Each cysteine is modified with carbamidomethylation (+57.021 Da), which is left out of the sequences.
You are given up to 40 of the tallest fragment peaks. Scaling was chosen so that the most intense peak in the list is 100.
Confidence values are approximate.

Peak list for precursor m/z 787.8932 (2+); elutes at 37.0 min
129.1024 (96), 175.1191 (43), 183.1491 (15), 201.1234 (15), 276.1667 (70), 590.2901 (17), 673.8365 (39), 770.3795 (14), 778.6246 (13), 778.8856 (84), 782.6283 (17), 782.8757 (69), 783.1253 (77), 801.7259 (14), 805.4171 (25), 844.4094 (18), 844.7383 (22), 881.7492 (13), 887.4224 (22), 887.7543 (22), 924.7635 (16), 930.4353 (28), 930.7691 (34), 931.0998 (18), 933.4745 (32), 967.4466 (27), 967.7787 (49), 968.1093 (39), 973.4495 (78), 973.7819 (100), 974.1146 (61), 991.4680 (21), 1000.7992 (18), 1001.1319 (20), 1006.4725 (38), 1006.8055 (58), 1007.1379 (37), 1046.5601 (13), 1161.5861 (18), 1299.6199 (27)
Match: EVGQDIQSKAQDTR
P(correct): 99%
Elemental formula: C63H107N21O26 | Calculated mass: 1573.7696 Da | Error: +1.4 ppm | Backbone bonds with an ion: 8 of 13 | Precursor neutral mass: 1573.772 Da | Order not fixed by the main ion series: E1-V2, G3-Q4, S8-K9, A10-D12
Marked peaks: y1 +R 175.1191, y2 +T 276.1667, y5 +AQD 590.2901, y7 +SK 805.4171, y8 +Q 933.4745, y9 +I 1046.5601, y10 +D 1161.5861, y12^2+ +GQ 673.8365, b12 1299.6199, a2 201.1234, prec-H2O^2+ 778.8856

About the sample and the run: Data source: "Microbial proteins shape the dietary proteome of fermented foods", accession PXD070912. The sample: material: tempeh; extract: SDS lysate, S-Trap tryptic peptides. Peptides were produced with trypsin as the protease. Which instrument and fragmentation? Orbitrap Exploris 480 and HCD.